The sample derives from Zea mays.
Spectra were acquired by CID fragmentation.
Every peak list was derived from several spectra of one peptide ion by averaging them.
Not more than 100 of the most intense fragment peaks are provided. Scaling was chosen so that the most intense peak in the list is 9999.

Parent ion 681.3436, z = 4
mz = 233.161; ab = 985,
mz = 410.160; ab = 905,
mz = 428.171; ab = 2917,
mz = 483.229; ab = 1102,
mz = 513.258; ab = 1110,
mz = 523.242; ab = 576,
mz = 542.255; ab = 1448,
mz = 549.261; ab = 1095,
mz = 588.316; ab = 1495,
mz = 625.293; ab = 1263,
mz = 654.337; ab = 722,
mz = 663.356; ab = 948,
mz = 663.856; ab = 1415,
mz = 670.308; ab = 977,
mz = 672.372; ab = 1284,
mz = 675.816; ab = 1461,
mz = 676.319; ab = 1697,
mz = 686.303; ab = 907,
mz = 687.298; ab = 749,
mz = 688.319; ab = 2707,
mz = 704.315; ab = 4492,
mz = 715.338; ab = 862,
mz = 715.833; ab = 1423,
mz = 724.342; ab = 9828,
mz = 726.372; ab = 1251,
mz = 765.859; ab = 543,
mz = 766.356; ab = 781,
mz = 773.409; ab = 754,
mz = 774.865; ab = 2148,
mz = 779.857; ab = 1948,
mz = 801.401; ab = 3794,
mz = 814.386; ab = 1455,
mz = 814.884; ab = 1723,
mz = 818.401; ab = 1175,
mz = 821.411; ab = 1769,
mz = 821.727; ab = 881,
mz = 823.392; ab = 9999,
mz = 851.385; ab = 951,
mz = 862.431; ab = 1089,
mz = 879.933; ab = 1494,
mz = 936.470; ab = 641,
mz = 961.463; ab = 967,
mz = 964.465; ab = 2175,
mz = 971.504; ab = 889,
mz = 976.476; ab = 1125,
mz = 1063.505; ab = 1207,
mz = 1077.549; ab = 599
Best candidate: FLPDSQIYIPTPTWSNHHNIWR
How sure: 99%
Modified residues: none | Calculated monoisotopic mass: 2721.3452 Da | Residues whose order the peaks leave open: F1-Q6, N19-R22
Peaks accounted for: 823.39 [y13++] | 724.34 [y11++] | 704.32 [int PDSQIY] | 801.40 [b7] | 428.17 [int PDSQ] | 688.32 [b6] | 964.47 [b8] | 774.87 [y12++] | 814.88 [y13-NH3++] | 676.32 [y10++ 13C] | 588.32 [y4] | 879.93 [y14++] | 675.82 [y10++] | 814.39 [y13-H2O++] | 542.26 [b5-H2O] | 715.83 [y11-NH3++] | 625.29 [y9++] | 1063.51 [y8] | 976.48 [y7] | 483.23 [y11+++] | 549.26 [y13+++] | 862.43 [y6] | 233.16 [a2] | 670.31 [b6-H2O] | 961.46 [y15++] | 715.34 [y11-H2O++] | 766.36 [y12-NH3++] | 773.41 [a7] | 936.47 [a8] | 1077.55 [b9] | 765.86 [y12-H2O++]